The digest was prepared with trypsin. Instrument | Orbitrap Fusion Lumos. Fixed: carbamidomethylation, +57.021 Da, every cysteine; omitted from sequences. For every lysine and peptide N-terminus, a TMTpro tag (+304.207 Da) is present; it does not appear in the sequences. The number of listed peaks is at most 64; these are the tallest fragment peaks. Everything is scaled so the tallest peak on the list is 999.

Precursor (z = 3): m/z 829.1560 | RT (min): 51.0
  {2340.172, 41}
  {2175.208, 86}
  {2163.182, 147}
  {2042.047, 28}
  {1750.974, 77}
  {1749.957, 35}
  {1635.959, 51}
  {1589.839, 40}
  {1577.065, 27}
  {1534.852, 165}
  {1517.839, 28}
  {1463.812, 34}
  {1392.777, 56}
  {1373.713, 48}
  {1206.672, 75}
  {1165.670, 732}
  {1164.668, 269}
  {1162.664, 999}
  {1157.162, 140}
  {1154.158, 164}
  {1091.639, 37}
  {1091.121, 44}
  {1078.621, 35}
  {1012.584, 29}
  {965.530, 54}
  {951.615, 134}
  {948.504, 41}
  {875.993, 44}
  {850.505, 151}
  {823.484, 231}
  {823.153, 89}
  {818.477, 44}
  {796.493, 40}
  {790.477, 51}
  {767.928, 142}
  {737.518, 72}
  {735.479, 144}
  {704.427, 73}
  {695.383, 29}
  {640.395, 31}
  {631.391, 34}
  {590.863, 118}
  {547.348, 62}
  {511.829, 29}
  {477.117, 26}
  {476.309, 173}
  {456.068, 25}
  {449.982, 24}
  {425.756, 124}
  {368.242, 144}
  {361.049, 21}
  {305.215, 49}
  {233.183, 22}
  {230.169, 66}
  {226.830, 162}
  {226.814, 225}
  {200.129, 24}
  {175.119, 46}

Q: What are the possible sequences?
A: KVDAASVQLDDKQR (confidence 0.99)

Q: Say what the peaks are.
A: y1 (175.119) | y3 (735.479) | y3 2+ (368.242) | y4 (850.505) | y4 2+ (425.756) | y5 (965.530) | y6 (1078.621) | y7 (1206.672) | y9 (1392.777) | y10 (1463.812) | y11 (1534.852) | y11 2+ (767.928) | b1 (737.518) | b3 (951.615) | b3 2+ (476.309) | b4 2+ (511.829) | b5 2+ (547.348) | b6 2+ (590.863) | b7 2+ (640.395) | b8 2+ (704.427) | b10 (1635.959) | b10 2+ (818.477) | b11 (1750.974) | b11 2+ (875.993) | y5-NH3 (948.504) | y11-NH3 (1517.839) | b7-H2O 2+ (631.391) | precursor-H2O 3+ (823.153) | precursor-NH3 3+ (823.484) | tag ion (305.215)